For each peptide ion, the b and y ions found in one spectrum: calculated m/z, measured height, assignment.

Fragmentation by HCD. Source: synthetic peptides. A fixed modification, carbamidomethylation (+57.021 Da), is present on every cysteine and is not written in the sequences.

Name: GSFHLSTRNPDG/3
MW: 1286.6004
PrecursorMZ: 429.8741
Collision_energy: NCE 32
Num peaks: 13
145.061 207 b(2)
191.066 49 y(2)
288.119 172 y(3)
429.188 230 b(4)
443.730 507 b(8)^2+
498.746 177 y(9)^2+
500.752 999 b(9)^2+
549.278 48 b(10)^2+
558.263 93 y(5)
606.791 69 b(11)^2+
659.311 119 y(6)
746.343 372 y(7)
859.427 434 y(8)

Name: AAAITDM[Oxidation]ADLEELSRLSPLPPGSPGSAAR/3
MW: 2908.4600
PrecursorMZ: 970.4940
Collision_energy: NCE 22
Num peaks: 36
143.081 73 b(2)
175.119 31 y(1)
214.119 391 b(3)
327.203 340 b(4)
428.250 155 b(5)
448.733 999 y(10)^2+
543.277 47 b(6)
553.801 318 y(12)^2+
558.299 46 y(6)
597.317 98 y(13)^2+
690.313 55 b(7)
702.353 28 y(8)
731.910 57 y(15)^2+
761.350 51 b(8)
775.426 83 y(16)^2+
799.406 98 y(9)
802.385 105 b(15)^2+
858.927 80 b(16)^2+
876.377 41 b(9)
896.458 707 y(10)
902.443 321 b(17)^2+
950.970 29 b(18)^2+
961.010 80 y(19)^2+
989.461 41 b(10)
1007.512 152 b(19)^2+
1009.543 28 y(11)
1017.553 33 y(20)^2+
1075.066 49 y(21)^2+
1106.595 315 y(12)
1110.585 74 y(22)^2+
1176.591 28 b(23)^2+
1184.102 55 y(23)^2+
1193.627 60 y(13)
1241.616 100 y(24)^2+
1292.140 279 y(25)^2+
1803.879 46 b(17)

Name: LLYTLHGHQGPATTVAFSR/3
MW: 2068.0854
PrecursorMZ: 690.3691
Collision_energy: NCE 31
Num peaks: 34
175.119 97 y(1)
227.175 447 b(2)
262.151 45 y(2)
390.239 54 b(3)
409.219 115 y(3)
468.259 23 b(8)^2+
475.259 92 y(9)^2+
480.257 235 y(4)
491.286 54 b(4)
532.288 60 b(9)^2+
560.799 99 b(10)^2+
567.799 21 y(11)^2+
579.325 205 y(5)
636.328 154 y(12)^2+
644.844 44 b(12)^2+
664.839 169 y(13)^2+
680.373 297 y(6)
733.368 619 y(14)^2+
741.429 34 b(6)
745.891 13 b(14)^2+
781.420 370 y(7)
789.910 235 y(15)^2+
830.944 19 b(16)^2+
840.434 431 y(16)^2+
852.457 132 y(8)
921.966 999 y(17)^2+
935.510 120 b(8)
949.510 279 y(9)
978.508 174 y(18)^2+
1006.532 491 y(10)
1063.568 60 b(9)
1134.590 171 y(11)
1271.649 85 y(12)
1328.671 152 y(13)

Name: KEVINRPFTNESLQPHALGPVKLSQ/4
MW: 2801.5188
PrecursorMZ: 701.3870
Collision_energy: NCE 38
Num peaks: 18
147.076 999 y(1)
234.108 437 y(2)
258.145 172 b(2)
347.193 61 y(3)
357.213 129 b(3)
475.287 214 y(4)
525.309 69 y(10)^2+
600.330 76 b(10)^2+
630.999 75 b(16)^3+
664.852 109 b(11)^2+
708.367 270 b(12)^2+
728.430 129 y(7)
764.910 125 b(13)^2+
802.444 49 y(15)^2+
828.939 174 b(14)^2+
841.514 103 y(8)
912.551 81 y(9)
1146.663 85 y(11)

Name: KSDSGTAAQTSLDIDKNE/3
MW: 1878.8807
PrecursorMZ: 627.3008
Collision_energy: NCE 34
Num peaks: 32
148.060 688 y(1)
216.134 64 b(2)
262.103 248 y(2)
288.635 22 b(6)^2+
324.153 138 b(7)^2+
331.161 71 b(3)
359.672 328 b(8)^2+
390.198 330 y(3)
418.193 58 b(4)
423.701 150 b(9)^2+
474.225 158 b(10)^2+
475.215 46 b(5)
505.225 480 y(4)
517.741 24 b(11)^2+
517.754 24 y(9)^2+
576.262 244 b(6)
618.309 396 y(5)
647.299 999 b(7)
688.339 57 b(14)^2+
703.344 57 y(13)^2+
718.337 834 b(8)
733.336 651 y(6)
775.371 39 y(15)^2+
846.395 584 b(9)
846.420 584 y(7)
866.921 32 b(17)^2+
876.400 62 y(17)^2+
933.452 178 y(8)
947.443 88 b(10)
1034.475 205 b(11)
1034.500 205 y(9)
1262.586 51 b(13)

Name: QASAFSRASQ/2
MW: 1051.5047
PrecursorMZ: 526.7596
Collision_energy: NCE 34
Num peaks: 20
147.076 268 y(1)
200.103 216 b(2)
234.108 75 y(2)
287.135 55 b(3)
305.146 17 y(3)
348.177 56 y(6)^2+
358.172 16 b(4)
374.690 13 b(7)^2+
383.696 9 y(7)^2+
453.725 72 b(9)^2+
461.247 95 y(4)
505.241 10 b(5)
548.279 719 y(5)
695.347 772 y(6)
748.374 25 b(7)
766.384 328 y(7)
819.411 7 b(8)
853.416 999 y(8)
906.443 42 b(9)
924.453 171 y(9)